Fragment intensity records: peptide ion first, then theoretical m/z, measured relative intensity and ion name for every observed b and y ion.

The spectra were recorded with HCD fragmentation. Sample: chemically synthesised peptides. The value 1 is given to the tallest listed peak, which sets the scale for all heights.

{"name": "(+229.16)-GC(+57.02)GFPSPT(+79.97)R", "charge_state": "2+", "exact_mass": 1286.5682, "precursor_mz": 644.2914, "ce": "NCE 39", "peak_mz": [175.119,287.192,447.222,504.244,651.312,748.365,835.397], "I": [0.66,0.16,0.13,0.43,1.00,0.05,0.42], "label": ["y_1","b_1","b_2","b_3","b_4","b_5","b_6"]}

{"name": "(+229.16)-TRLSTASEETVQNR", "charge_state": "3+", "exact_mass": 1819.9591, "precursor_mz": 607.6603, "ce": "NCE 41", "peak_mz": [175.119,244.163,258.648,289.162,300.705,331.218,344.221,394.745,417.220,430.264,473.780,487.319,516.289,538.301,600.403,602.822,617.337,653.346,687.435,702.880,745.882,746.379,766.910,788.483,823.931,859.520,875.422,946.552,962.454,1033.491,1075.594,1134.539,1204.637,1221.571,1305.685,1334.655], "I": [0.63,0.26,0.01,0.17,0.03,0.07,0.06,0.10,0.41,0.11,0.21,0.04,0.40,0.62,0.01,1.00,0.76,0.64,0.02,0.09,0.03,0.60,0.05,0.05,0.15,0.05,0.29,0.04,0.43,0.20,0.09,0.10,0.11,0.12,0.06,0.07], "label": ["y_1","b_2^2","y_4^2","y_2","b_3^2","b_1","b_4^2","b_5^2","y_3","b_6^2","b_7^2","b_2","y_4","b_8^2","b_3","b_9^2","y_5","b_10^2","b_4","b_11^2","y_13^2","y_6","b_12^2","b_5","b_13^2","b_6","y_7","b_7","y_8","y_9","b_8","y_10","b_9","y_11","b_10","y_12"]}

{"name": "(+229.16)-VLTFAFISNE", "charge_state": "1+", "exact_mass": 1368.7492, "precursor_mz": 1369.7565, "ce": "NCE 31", "peak_mz": [262.103,329.239,349.135,442.323,462.219,543.370,609.288,690.439,761.476,908.544,1021.628,1108.660], "I": [0.03,0.62,0.03,0.56,0.02,0.68,0.02,0.57,1.00,0.64,0.17,0.04], "label": ["y_2","b_1","y_3","b_2","y_4","b_3","y_5","b_4","b_5","b_6","b_7","b_8"]}

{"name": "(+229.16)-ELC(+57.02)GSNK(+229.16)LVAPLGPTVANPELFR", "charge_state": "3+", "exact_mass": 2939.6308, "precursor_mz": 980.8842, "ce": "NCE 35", "peak_mz": [175.119,322.187,359.213,435.271,472.297,572.311,624.345,632.328,661.367,680.887,689.349,705.891,730.421,741.409,765.939,775.410,776.381,814.466,846.447,871.008,890.424,899.518,945.515,998.569,1026.114,1046.563,1048.103,1083.136,1083.621,1126.652,1140.643,1143.616,1155.163,1200.637,1235.178,1247.682,1291.720,1313.721,1360.766,1383.767,1410.774,1459.834,1481.811,1530.871,1580.880,1693.964], "I": [0.12,0.03,0.20,0.11,0.10,0.02,0.45,0.07,0.17,0.82,0.03,0.05,1.00,0.02,0.97,0.08,0.06,0.06,0.13,0.16,0.06,0.16,0.07,0.05,0.03,0.05,0.03,0.02,0.05,0.03,0.05,0.27,0.03,0.37,0.05,0.04,0.05,0.10,0.07,0.03,0.69,0.08,0.32,0.09,0.12,0.04], "label": ["y_1","y_2","b_1","y_3","b_2","y_10^2","b_7^2","b_3","y_5","b_8^2","b_4","y_13^2","b_9^2","y_14^2","b_10^2","y_6","b_5","b_11^2","y_7","b_12^2","b_6","b_13^2","y_8","b_15^2","y_17^2","y_9","b_16^2","y_18^2","b_17^2","y_19^2","b_18^2","y_10","y_20^2","y_11","y_21^2","b_7","y_22^2","y_12","b_8","b_22^2","y_13","b_9","y_14","b_10","y_15","y_16"]}

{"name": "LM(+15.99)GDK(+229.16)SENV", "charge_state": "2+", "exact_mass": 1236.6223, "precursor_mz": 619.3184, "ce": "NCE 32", "peak_mz": [232.129,261.127,318.148,395.720,503.757,560.779,562.776,805.462,877.465,920.489,977.510,1006.508], "I": [0.24,0.45,0.09,0.12,0.23,0.19,0.26,0.21,0.10,0.13,1.00,0.11], "label": ["y_2","b_2","b_3","b_5^2","b_7^2","b_8^2","y_8^2","y_5","b_6","y_6","y_7","b_7"]}

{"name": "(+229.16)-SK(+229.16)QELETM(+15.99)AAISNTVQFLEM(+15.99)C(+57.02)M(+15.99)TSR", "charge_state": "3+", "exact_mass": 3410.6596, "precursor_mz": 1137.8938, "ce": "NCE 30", "peak_mz": [175.119,587.348,637.871,711.389,746.908,782.426,817.300,838.968,882.484,939.506,946.343,990.030,1039.564,1059.427,1103.593,1173.688,1177.127,1206.495,1233.669,1334.554,1369.611,1433.622,1735.745], "I": [0.11,0.16,0.16,0.26,0.47,1.00,0.05,0.63,0.21,0.16,0.16,0.21,0.16,0.16,0.21,0.11,0.11,0.21,0.11,0.21,0.05,0.11,0.11], "label": ["y_1","b_6^2","b_7^2","b_8^2","b_9^2","b_10^2","y_6","b_11^2","b_12^2","b_13^2","y_7","b_14^2","b_15^2","y_8","b_16^2","b_6","b_17^2","y_9","b_18^2","y_10","y_23^2","y_11","y_14"]}

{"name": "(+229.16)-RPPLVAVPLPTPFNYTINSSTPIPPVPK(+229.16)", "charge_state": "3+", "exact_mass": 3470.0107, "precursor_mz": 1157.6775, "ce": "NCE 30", "peak_mz": [376.276,383.755,386.271,473.328,669.450,685.940,766.502,865.022,946.553,962.635,976.639,997.077,1053.619,1110.641,1154.157,1172.772,1197.673,1248.197,1353.265,1365.794,1370.872], "I": [0.09,0.52,0.09,0.48,0.09,0.04,1.00,0.04,0.09,0.17,0.30,0.17,0.13,0.13,0.13,0.13,0.13,0.30,0.30,0.04,0.09], "label": ["y_1","y_5^2","b_1","y_2","y_4","b_11^2","y_5","b_14^2","b_15^2","b_7","y_7","b_16^2","b_17^2","b_18^2","b_19^2","b_9","b_20^2","b_21^2","b_23^2","y_11","b_11"]}

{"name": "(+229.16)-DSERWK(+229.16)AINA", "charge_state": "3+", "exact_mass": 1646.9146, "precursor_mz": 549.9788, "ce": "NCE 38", "peak_mz": [159.095,204.098,345.197,359.190,432.229,544.332,561.272,608.854,630.859,652.370,666.377,717.373,903.452,931.556], "I": [0.76,0.41,1.00,0.53,0.24,0.53,0.35,0.24,0.18,0.53,0.06,0.06,0.12,0.06], "label": ["imm(W)","y_2","b_1","b_4^2","b_2","y_7^2","b_3","y_8^2","b_6^2","y_9^2","b_7^2","b_4","b_5","y_6"]}

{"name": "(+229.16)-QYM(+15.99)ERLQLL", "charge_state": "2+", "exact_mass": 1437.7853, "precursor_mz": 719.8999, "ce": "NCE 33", "peak_mz": [132.102,245.186,358.229,373.245,477.239,521.292,533.781,597.811,642.430,654.353,668.328,771.472,797.370,918.508,1081.571], "I": [0.12,0.29,1.00,0.07,0.33,0.37,0.10,0.58,0.40,0.46,0.25,0.20,0.11,0.06,0.14], "label": ["y_1","y_2","b_1","y_3","b_5^2","b_2","b_6^2","b_7^2","y_5","b_8^2","b_3","y_6","b_4","y_7","y_8"]}

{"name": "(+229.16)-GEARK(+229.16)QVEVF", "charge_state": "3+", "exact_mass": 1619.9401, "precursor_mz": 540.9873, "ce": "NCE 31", "peak_mz": [416.234,603.364,678.904], "I": [0.50,1.00,0.25], "label": ["b_2","y_8^2","b_8^2"]}

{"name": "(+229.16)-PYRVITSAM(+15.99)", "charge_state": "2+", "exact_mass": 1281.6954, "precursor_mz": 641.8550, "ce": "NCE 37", "peak_mz": [166.053,237.090,324.122,373.232,429.774,480.297,490.286,523.813,559.332,646.387,745.456,858.540,959.588,1046.620,1117.657], "I": [1.00,0.25,0.04,0.15,0.32,0.33,0.16,0.85,0.79,0.21,0.16,0.16,0.20,0.35,0.16], "label": ["y_1","y_2","y_3","b_4^2","b_5^2","b_6^2","b_2","b_7^2","b_8^2","b_3","b_4","b_5","b_6","b_7","b_8"]}

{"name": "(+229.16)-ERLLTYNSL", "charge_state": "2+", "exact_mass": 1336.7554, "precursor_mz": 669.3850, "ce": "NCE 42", "peak_mz": [132.102,219.134,359.213,371.245,421.768,503.300,515.314,560.322,603.838,628.398,741.482,842.530,979.557,1005.593,1119.636], "I": [0.38,0.65,0.23,0.19,0.40,0.36,0.26,1.00,0.19,0.10,0.21,0.25,0.10,0.19,0.21], "label": ["y_1","y_2","b_1","b_4^2","b_5^2","b_6^2","b_2","b_7^2","b_8^2","b_3","b_4","b_5","y_8","b_6","b_7"]}